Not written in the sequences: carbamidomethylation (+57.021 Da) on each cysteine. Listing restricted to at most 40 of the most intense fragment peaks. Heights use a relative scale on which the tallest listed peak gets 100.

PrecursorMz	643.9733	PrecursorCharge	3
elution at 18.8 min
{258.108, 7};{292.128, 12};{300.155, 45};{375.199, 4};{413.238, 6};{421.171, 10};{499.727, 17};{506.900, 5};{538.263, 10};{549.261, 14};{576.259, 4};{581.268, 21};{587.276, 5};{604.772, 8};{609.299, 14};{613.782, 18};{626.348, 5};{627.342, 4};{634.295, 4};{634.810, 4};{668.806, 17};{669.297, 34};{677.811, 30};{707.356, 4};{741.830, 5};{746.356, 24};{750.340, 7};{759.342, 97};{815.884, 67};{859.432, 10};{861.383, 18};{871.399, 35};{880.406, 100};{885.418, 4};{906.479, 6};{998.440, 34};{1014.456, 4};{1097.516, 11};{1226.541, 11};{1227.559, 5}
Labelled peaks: int QE 258.108, int YQ 292.128, b3 300.155, y3 375.199, b4 413.238, int YQE 421.171, y8^2 499.727, y4 538.263, y9^2 549.261, y14^3 587.276, y10-18^2 604.772, y5 609.299, y10^2 613.782, y11-18^2 668.806, y11-17^2 669.297, y11^2 677.811, y6 746.356, y12-18^2 750.340, y12^2 759.342, y13^2 815.884, y7 861.383, y14-18^2 871.399, y14^2 880.406, y8 998.440, y9 1097.516
First choice: AVELYQEVHDHAYEAR
ID confidence: secure, 99%
Could also be: -
Mods: none
Elemental formula: C85H124N24O28
Calculated mass: 1928.9017 Da
Backbone bonds with an ion: 12 of 15
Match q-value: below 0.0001
Source protein: Tetratricopeptide repeat protein (MXAN_4959, Q1D2K8)
Location: 223-238
Precursor neutral mass: 1928.898 Da

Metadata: The sample originates from Myxococcus xanthus DK 1622. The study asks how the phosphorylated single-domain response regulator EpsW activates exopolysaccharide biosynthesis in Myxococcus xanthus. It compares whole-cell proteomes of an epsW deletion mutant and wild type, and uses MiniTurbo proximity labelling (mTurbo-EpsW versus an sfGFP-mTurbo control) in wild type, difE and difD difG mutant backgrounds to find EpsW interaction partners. Sample conditions: strain: DK1622 background; material: cells. The proteins were cleaved with trypsin. Instrument: Orbitrap Exploris 480, HCD.